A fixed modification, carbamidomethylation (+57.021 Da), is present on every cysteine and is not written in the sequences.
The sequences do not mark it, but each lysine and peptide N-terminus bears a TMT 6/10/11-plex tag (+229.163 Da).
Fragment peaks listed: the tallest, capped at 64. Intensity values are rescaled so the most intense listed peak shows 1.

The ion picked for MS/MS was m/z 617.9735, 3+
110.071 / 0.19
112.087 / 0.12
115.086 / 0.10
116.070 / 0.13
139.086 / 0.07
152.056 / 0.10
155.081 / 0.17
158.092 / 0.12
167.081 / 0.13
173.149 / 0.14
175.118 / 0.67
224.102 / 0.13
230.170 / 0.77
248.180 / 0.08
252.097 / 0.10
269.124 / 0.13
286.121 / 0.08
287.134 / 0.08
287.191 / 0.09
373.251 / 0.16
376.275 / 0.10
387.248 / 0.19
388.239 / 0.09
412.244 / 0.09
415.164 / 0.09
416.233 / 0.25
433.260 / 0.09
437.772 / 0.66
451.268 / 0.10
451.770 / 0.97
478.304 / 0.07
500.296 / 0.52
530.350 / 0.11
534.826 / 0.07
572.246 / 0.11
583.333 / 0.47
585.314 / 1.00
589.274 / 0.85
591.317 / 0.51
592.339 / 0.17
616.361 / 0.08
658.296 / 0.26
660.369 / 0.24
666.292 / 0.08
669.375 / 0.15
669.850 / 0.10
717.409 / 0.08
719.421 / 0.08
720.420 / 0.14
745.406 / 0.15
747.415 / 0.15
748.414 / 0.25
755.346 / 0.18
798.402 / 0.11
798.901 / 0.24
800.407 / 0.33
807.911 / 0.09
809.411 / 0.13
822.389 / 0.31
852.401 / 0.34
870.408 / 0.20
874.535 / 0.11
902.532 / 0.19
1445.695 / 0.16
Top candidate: GEKEPPS(ph)PGMER, probability 99%
Mods: phosphorylation on S7; Formula: C70[13C]8H129N18[15N]2O27PS; Precursor error: -0.9 ppm; Intensity explained: 57%; Cleavages seen: 7 of 11; Protein match: Ribosomal RNA processing protein 1 homolog A (RRP1, P56182); Position in protein: 377-388; Order not shown by the fragments: P6-S7, P8-E11
Assigned peaks: 112.087 [imm(R-NH3)]; 155.081 [PG internal]; 158.092 [y1-NH3]; 175.118 [y1]; 230.170 [tag ion]; 286.121 [PGM internal]; 287.134 [y2-NH3]; 287.191 [b1]; 387.248 [b3^2]; 388.239 [a2]; 415.164 [PGME internal]; 416.233 [b2]; 451.770 [b4^2]; 500.296 [b5^2]; 572.246 [y5-NH3]; 583.333 [b7-H3PO4^2]; 585.314 [p-H3PO4^3]; 589.274 [y5]; 658.296 [y6-H3PO4]; 660.369 [b9-H3PO4^2]; 669.850 [y10-H3PO4^2]; 755.346 [y7-H3PO4]; 852.401 [y8-H3PO4]; 874.535 [a4]; 902.532 [b4]

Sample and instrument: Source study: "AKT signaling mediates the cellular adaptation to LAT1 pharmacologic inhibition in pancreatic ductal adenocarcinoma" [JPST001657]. The origin of the sample is Homo sapiens. The enzyme used for digestion was trypsin. MS/MS acquired on Q Exactive.